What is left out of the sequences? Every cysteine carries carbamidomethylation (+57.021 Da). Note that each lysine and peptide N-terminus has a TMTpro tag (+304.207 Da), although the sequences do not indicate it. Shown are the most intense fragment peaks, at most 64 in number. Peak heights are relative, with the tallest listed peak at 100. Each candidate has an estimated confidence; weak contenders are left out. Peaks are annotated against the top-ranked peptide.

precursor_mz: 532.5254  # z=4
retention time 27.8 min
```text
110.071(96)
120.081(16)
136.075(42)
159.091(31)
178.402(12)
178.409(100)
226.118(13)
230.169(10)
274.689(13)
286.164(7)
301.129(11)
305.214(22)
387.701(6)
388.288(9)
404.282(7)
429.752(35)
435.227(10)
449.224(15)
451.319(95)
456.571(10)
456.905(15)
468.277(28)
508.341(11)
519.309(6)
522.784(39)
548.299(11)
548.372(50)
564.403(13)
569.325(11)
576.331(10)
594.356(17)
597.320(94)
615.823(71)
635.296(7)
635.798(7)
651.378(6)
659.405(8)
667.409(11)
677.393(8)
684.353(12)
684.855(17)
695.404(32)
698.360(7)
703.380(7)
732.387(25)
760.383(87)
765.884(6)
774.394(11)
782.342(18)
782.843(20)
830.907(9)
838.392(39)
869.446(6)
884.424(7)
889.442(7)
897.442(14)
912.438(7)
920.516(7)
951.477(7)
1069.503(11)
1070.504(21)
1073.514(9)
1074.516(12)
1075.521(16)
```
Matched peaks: none
Rank 1: no confident match
Precursor neutral mass: 2126.072 Da

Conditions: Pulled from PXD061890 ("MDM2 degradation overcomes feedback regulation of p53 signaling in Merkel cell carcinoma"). Organism of origin: Homo sapiens. Enzymatic digestion was performed using trypsin. Run on Orbitrap Fusion Lumos, fragmented with HCD.